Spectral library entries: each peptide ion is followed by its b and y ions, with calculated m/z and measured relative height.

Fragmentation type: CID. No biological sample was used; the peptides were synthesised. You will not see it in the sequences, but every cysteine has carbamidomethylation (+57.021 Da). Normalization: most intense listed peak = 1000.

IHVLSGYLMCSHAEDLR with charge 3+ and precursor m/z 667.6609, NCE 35
202.119 (1) (y(3)^2)
232.155 (1) (b(4)^2)
251.150 (128) (b(2))
275.671 (1) (b(5)^2)
288.203 (244) (y(2))
302.158 (2) (y(5)^2)
304.182 (2) (b(6)^2)
350.219 (141) (b(3))
370.688 (3) (y(6)^2)
403.230 (9) (y(3))
414.204 (3) (y(7)^2)
442.255 (2) (b(8)^2)
463.303 (31) (b(4))
494.219 (17) (y(8)^2)
507.776 (2) (b(9)^2)
532.273 (28) (y(4))
550.335 (32) (b(5))
559.740 (19) (y(9)^2)
587.791 (8) (b(10)^2)
603.310 (32) (y(5))
607.356 (12) (b(6))
616.282 (18) (y(10)^2)
631.307 (25) (b(11)^2)
697.813 (23) (y(11)^2)
726.324 (118) (y(12)^2)
735.355 (20) (b(13)^2)
740.369 (18) (y(6))
770.420 (209) (b(7))
826.382 (462) (y(14)^2)
827.401 (48) (y(7))
857.390 (698) (b(15)^2)
875.916 (1000) (y(15)^2)
883.504 (32) (b(8))
913.932 (14) (b(16)^2)
944.446 (16) (y(16)^2)
987.431 (37) (y(8))
1014.544 (14) (b(9))
1118.472 (20) (y(9))
1174.575 (4) (b(10))
1231.556 (11) (y(10))
1261.607 (2) (b(11))
1394.619 (1) (y(11))
1651.757 (1) (y(14))

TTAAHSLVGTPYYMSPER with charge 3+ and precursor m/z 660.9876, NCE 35
201.111 (3) (y(3)^2)
203.103 (5) (b(2))
241.622 (1) (b(5)^2)
244.627 (1) (y(4)^2)
274.140 (3) (b(3))
285.138 (1) (b(6)^2)
304.162 (5) (y(2))
310.147 (6) (y(5)^2)
345.177 (5) (b(4))
391.679 (47) (y(6)^2)
401.214 (167) (y(3))
419.725 (6) (b(9)^2)
470.248 (88) (b(10)^2)
473.210 (5) (y(7)^2)
482.236 (15) (b(5))
488.246 (453) (y(4))
518.775 (33) (b(11)^2)
521.737 (1000) (y(8)^2)
569.268 (10) (b(6))
572.261 (71) (y(9)^2)
600.771 (204) (y(10)^2)
619.287 (412) (y(5))
650.306 (50) (y(11)^2)
681.838 (116) (b(13)^2)
682.352 (185) (b(7))
747.358 (223) (b(14)^2)
750.364 (5) (y(13)^2)
781.420 (301) (b(8))
782.350 (482) (y(6))
818.893 (2) (y(14)^2)
838.442 (48) (b(9))
839.401 (20) (b(16)^2)
854.412 (6) (y(15)^2)
889.930 (58) (y(16)^2)
903.922 (12) (b(17)^2)
939.489 (504) (b(10))
940.454 (257) (y(17)^2)
945.413 (167) (y(7))
1042.466 (274) (y(8))
1143.514 (5) (y(9))
1199.605 (25) (b(12))
1200.535 (34) (y(10))
1299.604 (1) (y(11))
1362.669 (2) (b(13))
1493.709 (1) (b(14))
1499.720 (1) (y(13))

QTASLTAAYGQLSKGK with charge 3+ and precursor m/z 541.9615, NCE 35
166.618 (1) (y(3)^2)
204.134 (15) (y(2))
210.134 (1) (y(4)^2)
230.114 (12) (b(2))
301.151 (6) (b(3))
330.706 (5) (y(6)^2)
332.229 (24) (y(3))
359.216 (21) (y(7)^2)
419.261 (31) (y(4))
440.748 (68) (y(8)^2)
476.267 (66) (y(9)^2)
501.267 (8) (b(5))
511.785 (162) (y(10)^2)
532.345 (88) (y(5))
562.309 (1000) (y(11)^2)
602.314 (7) (b(6))
618.851 (657) (y(12)^2)
660.404 (24) (y(6))
662.367 (494) (y(13)^2)
673.352 (6) (b(7))
697.886 (466) (y(14)^2)
717.425 (73) (y(7))
739.386 (74) (b(15)^2)
744.389 (8) (b(8))
748.409 (40) (y(15)^2)
880.489 (34) (y(8))
907.452 (1) (b(9))
951.526 (7) (y(9))
964.473 (1) (b(10))
1022.563 (2) (y(10))
1123.611 (1) (y(11))
1292.648 (1) (b(13))

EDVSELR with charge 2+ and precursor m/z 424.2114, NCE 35
175.119 (204) (y(1))
245.077 (46) (b(2))
252.642 (7) (y(4)^2)
288.203 (901) (y(2))
302.177 (189) (y(5)^2)
344.145 (35) (b(3))
359.690 (5) (y(6)^2)
417.246 (338) (y(3))
431.177 (3) (b(4))
504.278 (1000) (y(4))
560.220 (13) (b(5))
603.346 (102) (y(5))
673.304 (4) (b(6))
718.373 (3) (y(6))